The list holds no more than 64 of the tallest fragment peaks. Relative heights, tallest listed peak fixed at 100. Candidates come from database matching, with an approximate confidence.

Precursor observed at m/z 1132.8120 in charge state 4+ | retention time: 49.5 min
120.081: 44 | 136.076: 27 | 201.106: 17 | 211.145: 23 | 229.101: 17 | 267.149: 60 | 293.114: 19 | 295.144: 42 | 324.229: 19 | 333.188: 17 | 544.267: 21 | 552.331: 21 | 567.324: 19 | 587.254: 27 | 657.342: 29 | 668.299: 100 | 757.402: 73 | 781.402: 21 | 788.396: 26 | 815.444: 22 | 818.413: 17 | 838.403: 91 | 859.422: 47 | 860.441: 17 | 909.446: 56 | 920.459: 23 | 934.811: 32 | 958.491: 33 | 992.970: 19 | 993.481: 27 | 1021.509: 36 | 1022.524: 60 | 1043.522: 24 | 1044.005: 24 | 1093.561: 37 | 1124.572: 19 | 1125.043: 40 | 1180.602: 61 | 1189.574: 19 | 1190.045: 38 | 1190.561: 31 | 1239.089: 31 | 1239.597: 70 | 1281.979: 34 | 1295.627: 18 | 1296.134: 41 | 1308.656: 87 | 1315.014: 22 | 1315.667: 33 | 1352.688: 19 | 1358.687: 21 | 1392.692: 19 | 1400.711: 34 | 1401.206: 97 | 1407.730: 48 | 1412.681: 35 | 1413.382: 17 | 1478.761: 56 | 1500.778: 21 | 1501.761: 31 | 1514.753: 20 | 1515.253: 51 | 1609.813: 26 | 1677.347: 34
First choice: FFYEVTFNKPGGIPMPLIVEYTYADGSKENVTYPAEVWR
Reliability: 90%
Not ruled out: none
Modifications: none; Formula: C214H307N47O60S; Precursor error: +1.1 ppm; Matched intensity: 40%; Backbone bonds with an ion: 12 of 38; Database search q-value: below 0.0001; Protein's organism: Cellulophaga lytica
Fragment ions: F immonium 120.081, Y immonium 136.076, a2 267.149, b2 295.144, int(PLI) 324.229, b4 587.254, b5-H2O 668.299, y6 757.402, y14++ 818.413, y7 920.459, y17++ 992.970, y8 1021.509, y19++ 1125.043, y21++ 1239.089, y21++ isotope 1239.597, y22++ 1295.627, y22++ isotope 1296.134, y24++ 1400.711, y24++ isotope 1401.206, b13 1500.778, y26++ 1514.753, y26++ isotope 1515.253

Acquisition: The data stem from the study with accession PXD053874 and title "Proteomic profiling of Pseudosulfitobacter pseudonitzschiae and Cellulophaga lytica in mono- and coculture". The study's record names Cellulophaga lytica and Pseudosulfitobacter pseudonitzschiae. Sample details: material: cells from agar colonies; medium: RMAR agar (1.2% agar). Digestion: trypsin. The measurements used Orbitrap Exploris 480 as the mass spectrometer and HCD for fragmentation.